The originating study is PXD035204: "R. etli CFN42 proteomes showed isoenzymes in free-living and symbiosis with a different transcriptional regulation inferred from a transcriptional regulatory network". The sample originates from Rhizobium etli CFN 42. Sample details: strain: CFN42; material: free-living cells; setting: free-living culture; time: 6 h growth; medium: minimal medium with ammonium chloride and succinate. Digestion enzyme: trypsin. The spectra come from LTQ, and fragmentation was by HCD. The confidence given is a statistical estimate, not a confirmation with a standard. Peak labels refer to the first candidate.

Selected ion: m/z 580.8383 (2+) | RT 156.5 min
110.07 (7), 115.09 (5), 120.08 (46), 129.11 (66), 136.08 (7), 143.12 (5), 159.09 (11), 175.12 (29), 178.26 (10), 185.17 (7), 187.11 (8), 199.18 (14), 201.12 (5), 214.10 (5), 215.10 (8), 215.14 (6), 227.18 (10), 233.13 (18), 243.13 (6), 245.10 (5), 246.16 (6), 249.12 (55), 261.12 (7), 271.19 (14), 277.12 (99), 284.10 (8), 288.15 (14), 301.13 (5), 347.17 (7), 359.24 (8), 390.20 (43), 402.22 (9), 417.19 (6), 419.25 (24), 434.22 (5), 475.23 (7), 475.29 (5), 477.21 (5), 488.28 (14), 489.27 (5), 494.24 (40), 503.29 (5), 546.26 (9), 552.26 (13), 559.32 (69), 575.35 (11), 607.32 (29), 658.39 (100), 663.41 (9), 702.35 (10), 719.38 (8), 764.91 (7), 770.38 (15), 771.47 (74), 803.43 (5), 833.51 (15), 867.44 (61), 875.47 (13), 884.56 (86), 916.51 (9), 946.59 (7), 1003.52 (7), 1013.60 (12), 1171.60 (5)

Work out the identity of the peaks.
175.12 -> y1 +R; 246.16 -> y2 +A; 359.24 -> y3 +L; 488.28 -> y4 +E; 559.32 -> y5 +A; 658.39 -> y6 +V; 771.47 -> y7 +L; 884.56 -> y8 +L; 1013.60 -> y9 +E; 277.12 -> b2 +FE; 390.20 -> b3 +L; 503.29 -> b4 +L; 249.12 -> a2; 475.29 -> a4; 199.18 -> int LL-CO; 215.14 -> int EL-CO; 227.18 -> int LL; 243.13 -> int EL; 120.08 -> immonium F

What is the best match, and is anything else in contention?
FELLVAELAR (99%)

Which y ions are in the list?
y1, y2, y3, y4, y5, y6, y7, y8 and y9.